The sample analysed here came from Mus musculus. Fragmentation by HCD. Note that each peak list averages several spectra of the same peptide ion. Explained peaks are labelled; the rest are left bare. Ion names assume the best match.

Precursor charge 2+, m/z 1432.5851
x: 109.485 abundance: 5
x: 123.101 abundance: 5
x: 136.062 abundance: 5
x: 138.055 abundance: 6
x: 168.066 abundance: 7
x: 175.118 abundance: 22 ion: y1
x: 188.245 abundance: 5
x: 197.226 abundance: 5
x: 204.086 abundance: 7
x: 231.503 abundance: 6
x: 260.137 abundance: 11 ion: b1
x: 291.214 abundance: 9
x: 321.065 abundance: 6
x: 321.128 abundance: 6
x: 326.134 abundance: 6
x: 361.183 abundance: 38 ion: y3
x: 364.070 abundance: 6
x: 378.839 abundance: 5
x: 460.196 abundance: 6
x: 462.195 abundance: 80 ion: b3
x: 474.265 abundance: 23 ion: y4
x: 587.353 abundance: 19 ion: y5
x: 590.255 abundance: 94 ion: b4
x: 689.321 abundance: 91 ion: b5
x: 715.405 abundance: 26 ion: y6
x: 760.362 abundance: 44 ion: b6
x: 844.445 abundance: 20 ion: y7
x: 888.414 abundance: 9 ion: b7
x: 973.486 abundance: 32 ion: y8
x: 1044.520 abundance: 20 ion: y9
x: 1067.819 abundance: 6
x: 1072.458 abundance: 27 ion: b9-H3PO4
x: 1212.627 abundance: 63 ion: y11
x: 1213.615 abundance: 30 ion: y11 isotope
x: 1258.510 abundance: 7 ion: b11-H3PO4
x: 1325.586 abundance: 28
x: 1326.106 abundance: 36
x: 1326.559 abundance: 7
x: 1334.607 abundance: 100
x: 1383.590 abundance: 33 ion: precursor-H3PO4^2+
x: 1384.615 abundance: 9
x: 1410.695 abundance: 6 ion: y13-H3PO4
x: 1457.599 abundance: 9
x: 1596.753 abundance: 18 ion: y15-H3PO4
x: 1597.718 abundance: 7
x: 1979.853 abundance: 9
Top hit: (itraq4)-DSDQVAQS(ph)DGEES(ph)PAAEEQLLGER
ID confidence: firm
Modified residues: an iTRAQ 4-plex tag on the N-terminus, phosphorylation on S8 and phosphorylation on S13 | Molecular formula: C106[13C]3H176N31[15N]O54P2 | Calculated monoisotopic mass: 2863.1556 Da | Explained intensity: 70% | Protein match: Protein transport protein Sec31A (Sec31a, Q3UPL0) | Location: 519-542 | Organism: Mus musculus | Residues whose order the peaks leave open: S2-D3, S8-S13, P14-A15, G22-E23